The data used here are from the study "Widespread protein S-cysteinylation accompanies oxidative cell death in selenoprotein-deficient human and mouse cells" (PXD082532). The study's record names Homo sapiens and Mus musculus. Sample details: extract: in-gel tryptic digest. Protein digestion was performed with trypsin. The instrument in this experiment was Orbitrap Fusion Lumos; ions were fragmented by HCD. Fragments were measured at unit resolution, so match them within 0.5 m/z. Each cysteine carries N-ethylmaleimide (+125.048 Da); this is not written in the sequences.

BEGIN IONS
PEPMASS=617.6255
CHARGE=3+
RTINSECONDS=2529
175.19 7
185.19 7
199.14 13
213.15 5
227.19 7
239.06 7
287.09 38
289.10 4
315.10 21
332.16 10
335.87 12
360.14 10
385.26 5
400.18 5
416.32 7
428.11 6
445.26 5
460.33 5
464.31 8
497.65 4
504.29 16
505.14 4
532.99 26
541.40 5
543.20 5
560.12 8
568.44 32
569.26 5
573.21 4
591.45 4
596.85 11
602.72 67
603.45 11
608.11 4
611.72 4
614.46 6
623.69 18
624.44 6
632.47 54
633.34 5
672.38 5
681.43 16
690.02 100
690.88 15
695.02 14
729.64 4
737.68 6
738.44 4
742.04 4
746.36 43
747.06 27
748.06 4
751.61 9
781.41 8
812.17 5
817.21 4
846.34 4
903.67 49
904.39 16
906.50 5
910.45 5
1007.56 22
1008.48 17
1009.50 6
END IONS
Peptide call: CMIDQAHQEERPIR - very high
PTMs: only the fixed ones
Elemental formula: C76H123N25O25S2
Calculated monoisotopic mass: 1849.8563 Da
Error: -0.9 ppm
Share of listed intensity explained: 38%
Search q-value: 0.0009
Observed mass: 1849.855 Da
Residues whose order the peaks leave open: Q8-E9, P12-I13
Peak identities:
- y1, 175.19
- a2, 332.16
- y5++, 335.87
- b2, 360.14
- y3, 385.26
- a3, 445.26
- y7++, 464.31
- y8++, 532.99
- y4, 541.40
- y9++, 568.44
- b9++, 591.45
- y10++, 632.47
- y11++, 690.02
- y12++, 746.36
- y6-H2O, 781.41
- y13++, 812.17